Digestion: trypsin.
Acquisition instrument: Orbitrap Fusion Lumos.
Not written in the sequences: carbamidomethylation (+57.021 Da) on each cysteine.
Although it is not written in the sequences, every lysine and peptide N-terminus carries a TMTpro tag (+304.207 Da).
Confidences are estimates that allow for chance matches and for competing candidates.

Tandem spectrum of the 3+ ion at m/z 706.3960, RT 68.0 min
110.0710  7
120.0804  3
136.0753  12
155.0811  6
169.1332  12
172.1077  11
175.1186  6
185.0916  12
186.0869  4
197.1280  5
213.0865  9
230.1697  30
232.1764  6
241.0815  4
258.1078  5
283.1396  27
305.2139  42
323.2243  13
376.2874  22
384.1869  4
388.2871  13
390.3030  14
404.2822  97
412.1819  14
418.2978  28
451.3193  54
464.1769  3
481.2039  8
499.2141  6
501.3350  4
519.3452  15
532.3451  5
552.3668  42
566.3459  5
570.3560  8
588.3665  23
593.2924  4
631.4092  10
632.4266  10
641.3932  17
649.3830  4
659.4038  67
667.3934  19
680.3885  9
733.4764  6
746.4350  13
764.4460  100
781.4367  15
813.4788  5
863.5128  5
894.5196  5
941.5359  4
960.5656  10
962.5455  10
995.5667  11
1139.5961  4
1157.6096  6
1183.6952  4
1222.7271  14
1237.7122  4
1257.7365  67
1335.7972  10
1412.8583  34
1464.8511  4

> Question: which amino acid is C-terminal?
The residue is lysine (K).

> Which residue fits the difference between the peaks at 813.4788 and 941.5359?
Delta = 128.0571; match: glutamine (Q) (residue mass 128.0586).

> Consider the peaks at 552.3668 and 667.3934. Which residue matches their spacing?
Delta = 115.0266; match: aspartate (D) (residue mass 115.0269).

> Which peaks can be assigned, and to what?
451.3193 = y_1 +K; 552.3668 = y_2 +T; 667.3934 = y_3 +D; 764.4460 = y_4 +P; 863.5128 = y_5 +V; 960.5656 = y_6 +P; 404.2822 = b_1 +V; 501.3350 = b_2 +P; 588.3665 = b_3 +S; 659.4038 = b_4 +A; 813.4788 = b_6 +PG; 941.5359 = b_7 +Q; 1157.6096 = b_9 +ES; 649.3830 = y_3-H2O; 746.4350 = y_4-H2O; 570.3560 = b_3-H2O; 641.3932 = b_4-H2O; 1139.5961 = b_9-H2O; 376.2874 = a_1; 631.4092 = a_4; 155.0811 = internal PG; 169.1332 = internal PV-CO; 185.0916 = internal PS; 186.0869 = internal GQ; 197.1280 = internal PV; 213.0865 = internal PD; 258.1078 = internal QE; 283.1396 = internal PGQ; 412.1819 = internal PGQE; 499.2141 = internal PGQES; 305.2139 = intact tag

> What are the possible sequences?
- VPSAPGQESPVPDTK: secure
Further peaks fit a co-eluting peptide: ITITNDK/2 at m/z 706.93, with 519.3452 = b_2; 566.3459 = y_2; 632.4266 = b_3; 680.3885 = y_3; 733.4764 = b_4; 781.4367 = y_4; 894.5196 = y_5; 962.5455 = b_6; 995.5667 = y_6